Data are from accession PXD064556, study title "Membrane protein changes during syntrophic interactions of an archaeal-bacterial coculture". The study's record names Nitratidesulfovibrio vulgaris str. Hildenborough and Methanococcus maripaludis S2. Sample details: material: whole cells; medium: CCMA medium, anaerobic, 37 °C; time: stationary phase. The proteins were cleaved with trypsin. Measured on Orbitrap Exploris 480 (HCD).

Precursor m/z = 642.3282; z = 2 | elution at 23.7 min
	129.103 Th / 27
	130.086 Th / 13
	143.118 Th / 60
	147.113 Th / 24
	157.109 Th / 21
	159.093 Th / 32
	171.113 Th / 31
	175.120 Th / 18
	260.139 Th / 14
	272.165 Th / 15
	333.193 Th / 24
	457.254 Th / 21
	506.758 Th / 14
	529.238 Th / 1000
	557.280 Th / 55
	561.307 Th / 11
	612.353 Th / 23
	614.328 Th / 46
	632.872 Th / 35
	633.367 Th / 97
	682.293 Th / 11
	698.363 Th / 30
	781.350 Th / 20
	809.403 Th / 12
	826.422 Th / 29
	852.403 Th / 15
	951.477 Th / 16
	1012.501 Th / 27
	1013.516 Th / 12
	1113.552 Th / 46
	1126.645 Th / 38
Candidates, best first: {"AVTWQHEVWK": 0.90}
Modifications: none
Formula: C61H86N16O15
Calculated mass: 1282.6459 Da
Error: -3.1 ppm
Explained intensity: 26%
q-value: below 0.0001
From protein: PhoH-related protein (DVU_0442, Q72EX6)
Observed mass: 1282.642 Da
Order taken from the database: A1-V2
Fragment matches:
147.113 → y1
333.193 → y2
561.307 → y4
698.363 → y5
826.422 → y6
1012.501 → y7
506.758 → y7++
1113.552 → y8
557.280 → y8++
171.113 → b2
272.165 → b3
852.403 → b7
951.477 → b8
129.103 → y1-H2O
130.086 → y1-NH3
809.403 → y6-NH3
143.118 → a2
159.093 → immonium W